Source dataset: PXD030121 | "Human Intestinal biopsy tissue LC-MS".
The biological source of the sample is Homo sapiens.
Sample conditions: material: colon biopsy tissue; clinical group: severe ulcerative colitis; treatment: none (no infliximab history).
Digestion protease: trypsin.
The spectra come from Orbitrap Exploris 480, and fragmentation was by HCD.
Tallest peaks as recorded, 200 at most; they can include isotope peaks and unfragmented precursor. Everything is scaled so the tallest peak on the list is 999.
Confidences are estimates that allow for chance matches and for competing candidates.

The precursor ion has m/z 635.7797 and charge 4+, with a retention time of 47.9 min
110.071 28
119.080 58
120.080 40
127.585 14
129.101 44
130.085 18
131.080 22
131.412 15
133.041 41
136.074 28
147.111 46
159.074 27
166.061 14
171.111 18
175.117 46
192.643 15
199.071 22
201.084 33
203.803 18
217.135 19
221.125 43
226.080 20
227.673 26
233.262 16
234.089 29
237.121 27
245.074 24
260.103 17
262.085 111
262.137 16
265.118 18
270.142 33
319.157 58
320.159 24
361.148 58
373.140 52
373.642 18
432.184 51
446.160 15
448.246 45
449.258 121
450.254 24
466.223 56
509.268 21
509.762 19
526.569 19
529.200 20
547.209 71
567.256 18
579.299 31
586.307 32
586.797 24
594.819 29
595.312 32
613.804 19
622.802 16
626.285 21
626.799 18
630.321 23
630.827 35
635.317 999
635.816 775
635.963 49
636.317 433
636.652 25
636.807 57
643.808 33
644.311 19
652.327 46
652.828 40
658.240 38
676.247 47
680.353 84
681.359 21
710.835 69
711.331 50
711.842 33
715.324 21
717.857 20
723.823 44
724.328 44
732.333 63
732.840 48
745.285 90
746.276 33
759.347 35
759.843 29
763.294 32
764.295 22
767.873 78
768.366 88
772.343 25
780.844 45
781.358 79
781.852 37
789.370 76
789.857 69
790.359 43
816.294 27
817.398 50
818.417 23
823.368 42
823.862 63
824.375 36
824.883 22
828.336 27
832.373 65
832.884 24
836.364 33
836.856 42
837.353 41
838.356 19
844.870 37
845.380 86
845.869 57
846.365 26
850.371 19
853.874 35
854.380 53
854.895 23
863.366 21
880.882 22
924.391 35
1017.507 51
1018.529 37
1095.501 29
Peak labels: y1 at 147.111, y2 at 262.137, y3 at 319.157, y4 at 466.223, y5 at 579.299, y6 at 680.353, y7 at 817.398, y9 at 1017.507, y9++ at 509.268, y10++ at 594.819, y11++ at 652.327, y12++ at 732.333, y13++ at 789.370, y13+++ at 526.569, y14++ at 853.874, b2 at 262.085, b3 at 361.148, b4 at 432.184, b5 at 547.209, b6 at 676.247, b7 at 763.294, y1-H2O at 129.101, y1-NH3 at 130.085, y10-NH3++ at 586.307, y11-NH3++ at 643.808, y12-NH3++ at 723.823, y13-NH3++ at 780.844, y14-H2O++ at 844.870, y14-NH3++ at 845.380, y15-NH3++ at 880.882, y16-NH3++ at 924.391, b5-H2O at 529.200, b6-H2O at 658.240, b7-H2O at 745.285, b8-H2O at 816.294, a2 at 234.089, immonium H at 110.071, immonium F at 120.080, immonium C(cam) at 133.041, y3 isotope at 320.159, y11-NH3++ isotope at 644.311, y11++ isotope at 652.828, y6 isotope at 681.359, y12-NH3++ isotope at 724.328, y12++ isotope at 732.840, b7 isotope at 764.295, y14++ isotope at 854.380
Best hit: TC[+57.0215]VADESAENC[+57.0215]DK[+43.0058]SLHTLFGDK
Confidence: 90%
Modifications: carbamidomethylation on C2, carbamidomethylation on C11 and carbamylation on K13
Bonds covered: 19 of 21
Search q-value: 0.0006
Source protein: Albumin (ALB, P02768)
Protein positions: 76-97
Taxon: Homo sapiens
Order taken from the database: T1-C2, S14-L15